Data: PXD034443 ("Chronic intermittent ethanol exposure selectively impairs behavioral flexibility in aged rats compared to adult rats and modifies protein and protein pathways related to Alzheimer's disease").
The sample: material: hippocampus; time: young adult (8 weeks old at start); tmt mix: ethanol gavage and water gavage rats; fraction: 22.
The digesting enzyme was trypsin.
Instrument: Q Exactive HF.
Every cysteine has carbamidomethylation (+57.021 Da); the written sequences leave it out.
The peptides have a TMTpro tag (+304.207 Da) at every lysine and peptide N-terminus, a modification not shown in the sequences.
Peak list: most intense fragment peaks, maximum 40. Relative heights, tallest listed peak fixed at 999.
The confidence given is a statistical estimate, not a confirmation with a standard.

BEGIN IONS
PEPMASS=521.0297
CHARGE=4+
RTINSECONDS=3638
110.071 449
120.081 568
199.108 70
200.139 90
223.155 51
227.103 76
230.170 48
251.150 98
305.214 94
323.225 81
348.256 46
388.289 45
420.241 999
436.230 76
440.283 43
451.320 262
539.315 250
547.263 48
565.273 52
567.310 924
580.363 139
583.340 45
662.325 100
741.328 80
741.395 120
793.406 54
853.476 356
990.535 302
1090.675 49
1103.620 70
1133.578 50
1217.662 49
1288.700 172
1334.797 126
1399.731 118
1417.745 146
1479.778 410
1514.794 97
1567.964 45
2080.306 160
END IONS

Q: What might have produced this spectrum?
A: {"DFPEANLHLCEK": "99%"}

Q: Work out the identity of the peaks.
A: 110.071 immonium H, 120.081 immonium F, 199.108 internal PE-CO, 223.155 internal LH-CO, 227.103 internal PE, 251.150 internal LH, 305.214 cleaved tag, 420.241 b(1)+, 436.230 internal ANLH, 451.320 y(1)+, 539.315 a(2)+, 567.310 b(2)+, 580.363 y(2)+, 662.325 internal PEANLH, 793.406 b(4)+, 853.476 y(4)+, 990.535 y(5)+, 1103.620 y(6)+, 1217.662 y(7)+, 1288.700 y(8)+, 1399.731 y(9)-H2O+, 1417.745 y(9)+, 1514.794 y(10)+